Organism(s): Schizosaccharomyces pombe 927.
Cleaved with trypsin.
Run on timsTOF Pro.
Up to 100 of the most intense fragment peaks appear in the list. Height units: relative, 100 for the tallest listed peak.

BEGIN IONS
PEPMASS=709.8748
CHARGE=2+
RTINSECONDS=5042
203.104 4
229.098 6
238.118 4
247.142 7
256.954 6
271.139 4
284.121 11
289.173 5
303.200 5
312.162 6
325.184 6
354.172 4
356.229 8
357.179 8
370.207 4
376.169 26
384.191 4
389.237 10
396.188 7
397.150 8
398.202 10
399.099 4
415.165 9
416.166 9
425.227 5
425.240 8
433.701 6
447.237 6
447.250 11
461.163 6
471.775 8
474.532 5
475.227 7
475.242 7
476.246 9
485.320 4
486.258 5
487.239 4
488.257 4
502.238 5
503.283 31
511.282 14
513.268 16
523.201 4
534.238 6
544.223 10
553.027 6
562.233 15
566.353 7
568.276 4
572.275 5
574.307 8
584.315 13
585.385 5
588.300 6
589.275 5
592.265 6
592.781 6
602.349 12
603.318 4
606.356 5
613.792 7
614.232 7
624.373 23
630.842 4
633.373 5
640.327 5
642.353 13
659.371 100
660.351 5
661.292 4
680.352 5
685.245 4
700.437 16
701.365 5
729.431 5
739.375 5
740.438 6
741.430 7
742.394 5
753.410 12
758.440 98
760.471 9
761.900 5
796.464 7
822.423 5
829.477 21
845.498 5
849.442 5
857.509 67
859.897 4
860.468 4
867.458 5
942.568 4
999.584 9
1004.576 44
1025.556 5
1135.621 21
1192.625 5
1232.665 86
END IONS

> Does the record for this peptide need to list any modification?
Nope.

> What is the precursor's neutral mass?
With 1.00728 as the proton mass, (m/z − 1.00728) × 2 = 1417.735 Da.

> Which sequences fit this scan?
DAPMFVVGVNLEK
Conf.: 0.99

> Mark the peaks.
389.237: y3 +LEK, 503.283: y4 +N, 602.349: y5 +V, 659.371: y6 +G, 758.440: y7 +V, 857.509: y8 +V, 1004.576: y9 +F, 1135.621: y10 +M, 1232.665: y11 +P, 284.121: b3 +DAP, 415.165: b4 +M, 562.233: b5 +F, 661.292: b6 +V, 486.258: y4-17, 642.353: y6-17, 740.438: y7-18, 397.150: b4-18, 544.223: b5-18, 534.238: a5, 701.365: parent-17^2, 229.098: internal-PM, 247.142: internal-FV, 271.139: internal-GVN, 357.179: internal-NLE, 370.207: internal-VGVN, 376.169: internal-PMF, 574.307: internal-PMFVV

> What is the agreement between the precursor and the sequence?
Theory gives m/z 709.8710; the error is then +5.3 ppm.

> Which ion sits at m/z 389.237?
The ion y3 accounts for m/z 389.237: the last 3 residues (LEK), charge 1+.

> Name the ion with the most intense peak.
The ion at m/z 659.371 is y6, corresponding to the last 6 residues (GVNLEK), charge 1+.

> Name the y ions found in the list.
y3, y4, y5, y6, y7, y8, y9, y10 and y11.